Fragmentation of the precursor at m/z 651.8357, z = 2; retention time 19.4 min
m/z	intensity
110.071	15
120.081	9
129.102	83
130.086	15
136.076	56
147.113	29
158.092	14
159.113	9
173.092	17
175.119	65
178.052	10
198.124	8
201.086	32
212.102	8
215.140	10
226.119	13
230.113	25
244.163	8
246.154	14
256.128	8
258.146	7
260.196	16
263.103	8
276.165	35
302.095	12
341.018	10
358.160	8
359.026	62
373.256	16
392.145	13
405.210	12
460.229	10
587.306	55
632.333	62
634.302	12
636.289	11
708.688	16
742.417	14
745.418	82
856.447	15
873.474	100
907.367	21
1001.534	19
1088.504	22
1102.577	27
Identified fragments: [(158.092, "y1-NH3"), (173.092, "a2"), (175.119, "y1"), (201.086, "b2"), (212.102, "int TQ-H2O"), (230.113, "int TQ"), (276.165, "y2"), (405.210, "y3"), (632.333, "y5"), (745.418, "y6"), (856.447, "y7-NH3"), (873.474, "y7"), (1001.534, "y8"), (1102.577, "y9")]
Possible sequences:
  AETQQLNLETR (confidence 0.99)
PTMs: none
Mass error: -0.5 ppm
Intensity explained: 46%
Protein match: Eukaryotic translation initiation factor 3 subunit A (414004, A0A7M7TFJ6)
Order taken from the database: A1-E2, N7-L8

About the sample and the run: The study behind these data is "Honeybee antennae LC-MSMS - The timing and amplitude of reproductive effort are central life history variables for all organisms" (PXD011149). Species: Apis mellifera. Nurse bee antennae homogenized in liquid nitrogen, urea/thiourea/CHAPS lysis, trypsin digestion, high pH reversed-phase fractionation into 7 fractions; nano-LC-MS/MS on Q Exactive HF with EASY-nLC 1200; label-free quantification in PEAKS. Cleaved with trypsin.